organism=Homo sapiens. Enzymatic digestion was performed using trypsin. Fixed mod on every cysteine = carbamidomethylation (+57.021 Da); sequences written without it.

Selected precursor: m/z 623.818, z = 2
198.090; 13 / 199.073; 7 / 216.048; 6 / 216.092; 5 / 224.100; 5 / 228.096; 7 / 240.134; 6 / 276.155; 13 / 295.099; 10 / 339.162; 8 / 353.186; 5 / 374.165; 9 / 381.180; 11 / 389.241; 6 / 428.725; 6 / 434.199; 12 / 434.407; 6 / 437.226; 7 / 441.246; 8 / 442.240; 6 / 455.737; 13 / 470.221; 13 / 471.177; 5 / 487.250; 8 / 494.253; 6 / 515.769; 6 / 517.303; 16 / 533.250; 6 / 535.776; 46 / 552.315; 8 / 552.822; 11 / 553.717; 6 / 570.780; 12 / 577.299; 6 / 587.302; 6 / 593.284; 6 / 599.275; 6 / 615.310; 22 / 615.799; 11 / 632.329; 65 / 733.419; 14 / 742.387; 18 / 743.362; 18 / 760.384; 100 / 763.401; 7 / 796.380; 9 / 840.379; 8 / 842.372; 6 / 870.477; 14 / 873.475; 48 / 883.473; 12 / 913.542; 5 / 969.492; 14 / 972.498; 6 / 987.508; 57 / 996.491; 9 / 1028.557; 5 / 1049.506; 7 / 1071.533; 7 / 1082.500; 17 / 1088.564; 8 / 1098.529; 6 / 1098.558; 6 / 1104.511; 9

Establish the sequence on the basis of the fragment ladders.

Precursor: m/z 623.818; charge: 2+; neutral mass: 1245.621 Da.

Take water plus a proton (19.018) as the start and read the y series from the C-terminus:
y2 276.155: +257.137 = a gap that fits E + K, or R + T (order open)
y3 389.241: +113.086 = L/I
y4 517.303: +128.062 = Q
y5 632.329: +115.026 = D
y6 760.384: +128.055 = Q
y7 873.475: +113.091 = L/I
y8 987.508: +114.033 = N
y9 1088.564: +101.056 = T
From the last y ion up to MH+: 158.06 = a gap that fits A + S, or G + T (order open)

b series, reading in from the N-terminus, initial value a proton (1.007):
b 374.165: +373.158 = an unassigned stretch
b 487.250: +113.085 = L/I
b 615.310: +128.060 = Q

So far the sequence reads {158.06}TNLQDQL{257.137}, with masses in place of the unread parts. Mass does not tell L from I, so L stands for either.

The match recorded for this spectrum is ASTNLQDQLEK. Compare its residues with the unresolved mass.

158.06: AS, 158.069 by calculation
257.137: EK, 257.138 by calculation
Peptide mass: 1245.620 Da (calculated).

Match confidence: 99%
Interpreted peaks: y2 = 276.155 | b4 = 374.165 | y3 = 389.241 | y7-NH3++ = 428.725 | b5-NH3 = 470.221 | b5 = 487.250 | y8++ = 494.253 | y4 = 517.303 | y9-H2O++ = 535.776 | b6 = 615.310 | y5 = 632.329 | y6-H2O = 742.387 | y6-NH3 = 743.362 | y6 = 760.384 | b8-H2O = 840.379 | y7 = 873.475 | y8-H2O = 969.492 | y8 = 987.508 | y9-NH3 = 1071.533 | b10-H2O = 1082.500 | y9 = 1088.564